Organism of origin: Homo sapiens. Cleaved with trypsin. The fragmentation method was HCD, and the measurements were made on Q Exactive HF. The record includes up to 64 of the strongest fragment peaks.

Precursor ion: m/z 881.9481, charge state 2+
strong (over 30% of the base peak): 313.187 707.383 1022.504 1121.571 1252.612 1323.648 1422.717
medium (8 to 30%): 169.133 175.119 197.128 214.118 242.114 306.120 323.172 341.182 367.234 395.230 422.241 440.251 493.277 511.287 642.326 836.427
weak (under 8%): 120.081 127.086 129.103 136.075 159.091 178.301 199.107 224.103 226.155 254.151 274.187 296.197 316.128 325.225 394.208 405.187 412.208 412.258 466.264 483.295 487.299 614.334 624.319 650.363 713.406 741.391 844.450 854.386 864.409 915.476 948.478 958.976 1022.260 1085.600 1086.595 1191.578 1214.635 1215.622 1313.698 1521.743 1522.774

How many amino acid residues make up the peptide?
The peptide has 16 residues.

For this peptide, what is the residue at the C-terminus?
R = arginine.

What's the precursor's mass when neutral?
1761.882 Da. Working: subtract the proton mass 1.00728 from the m/z, then multiply by 2.

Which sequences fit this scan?
SGPVVAMVWEGYNVVR (firm, 99%)

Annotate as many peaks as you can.
y11 = 1323.648, y8 = 1022.504, y10 = 1252.612, y9 = 1121.571, y12 = 1422.717, a4 = 313.187, y6 = 707.383, internal PV-CO = 169.133, y7 = 836.427, b4 = 341.182, b3 = 242.114, y1 = 175.119, b5 = 440.251, b7 = 642.326, b4-H2O = 323.172, internal PV = 197.128, b5-H2O = 422.241, a3 = 214.118, b6 = 511.287, internal PVVA = 367.234, b6-H2O = 493.277, a5 = 412.258, internal PVV = 296.197, internal GPV = 254.151, y4 = 487.299, a6 = 483.295, imm Y = 136.075, b7-H2O = 624.319, b8 = 741.391, imm W = 159.091, y2 = 274.187, a8 = 713.406, y5 = 650.363, b3-H2O = 224.103, a7 = 614.334, internal WE = 316.128

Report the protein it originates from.
Nucleoside diphosphate kinase, mitochondrial (NME4, O00746), residues 103 to 118.

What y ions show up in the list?
y1, y2, y4, y5, y6, y7, y8, y9, y10, y11 and y12.

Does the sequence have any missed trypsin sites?
Zero missed sites.